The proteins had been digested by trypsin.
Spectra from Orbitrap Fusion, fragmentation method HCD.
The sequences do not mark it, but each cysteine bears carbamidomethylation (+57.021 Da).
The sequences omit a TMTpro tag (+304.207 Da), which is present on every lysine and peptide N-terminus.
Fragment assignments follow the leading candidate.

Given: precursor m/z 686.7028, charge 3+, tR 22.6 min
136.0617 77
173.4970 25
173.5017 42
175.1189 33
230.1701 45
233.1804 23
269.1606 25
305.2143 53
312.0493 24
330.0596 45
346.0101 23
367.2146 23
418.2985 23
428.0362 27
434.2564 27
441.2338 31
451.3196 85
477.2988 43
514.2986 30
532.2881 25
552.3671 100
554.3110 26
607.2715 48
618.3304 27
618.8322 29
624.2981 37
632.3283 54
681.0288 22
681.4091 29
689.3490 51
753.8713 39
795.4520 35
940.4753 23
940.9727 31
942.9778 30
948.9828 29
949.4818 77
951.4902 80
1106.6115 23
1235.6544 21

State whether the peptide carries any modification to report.
No modification to report.

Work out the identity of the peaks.
451.3196 → y1 +K
552.3671 → y2 +T
681.4091 → y3 +E
795.4520 → y4 +N
418.2985 → b1 +I
532.2881 → b7(2+)
632.3283 → b9(2+) +AE
689.3490 → b10(2+) +N
753.8713 → b11(2+) +E
681.0288 → parent-NH3(3+)
305.2143 → tag ion

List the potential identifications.
1. IREGESSAENETK - firm, 99%

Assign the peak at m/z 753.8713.
m/z: 753.8713 | Ion: b11(2+) | Description: the first 11 residues (IREGESSAENE), charge 2+

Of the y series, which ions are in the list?
y1, y2, y3 and y4.

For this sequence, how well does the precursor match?
Calculation gives m/z 686.7035, hence an error of -1.0 ppm.

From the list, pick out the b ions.
b1, b7, b9, b10 and b11.